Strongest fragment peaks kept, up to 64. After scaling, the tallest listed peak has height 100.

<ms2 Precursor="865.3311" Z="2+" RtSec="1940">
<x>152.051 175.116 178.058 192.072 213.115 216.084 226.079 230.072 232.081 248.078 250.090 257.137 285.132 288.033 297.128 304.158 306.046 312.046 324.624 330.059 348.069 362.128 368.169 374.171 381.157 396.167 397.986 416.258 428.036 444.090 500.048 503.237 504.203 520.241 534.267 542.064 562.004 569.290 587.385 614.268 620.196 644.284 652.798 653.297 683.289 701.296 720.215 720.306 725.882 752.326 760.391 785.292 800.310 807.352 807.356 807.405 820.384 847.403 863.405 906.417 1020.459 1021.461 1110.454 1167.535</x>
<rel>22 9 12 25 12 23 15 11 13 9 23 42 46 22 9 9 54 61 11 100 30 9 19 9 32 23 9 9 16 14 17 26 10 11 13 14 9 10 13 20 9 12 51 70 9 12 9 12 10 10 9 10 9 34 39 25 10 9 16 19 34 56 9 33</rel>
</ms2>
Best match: DGGADGM[Oxidation]SAEC[Carbamidomethyl]EC[Carbamidomethyl]NIK (0.40)
Annotation:
m/z 534.267: y4
m/z 620.196: b7
m/z 1110.454: y9

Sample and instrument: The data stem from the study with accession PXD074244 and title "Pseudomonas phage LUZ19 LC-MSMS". This sample is of Pseudomonas phage LUZ19 origin. SDT buffer lysis (SDS, DTT, 95°C), FASP trypsin digestion; nanoLC on Acclaim PepMap C18 (100 min gradient) with Impact II QTOF, CaptiveSpray nanoBooster, data-dependent CID MS/MS. The peptides come from proteins digested with trypsin. The mass spectrometer was impact II.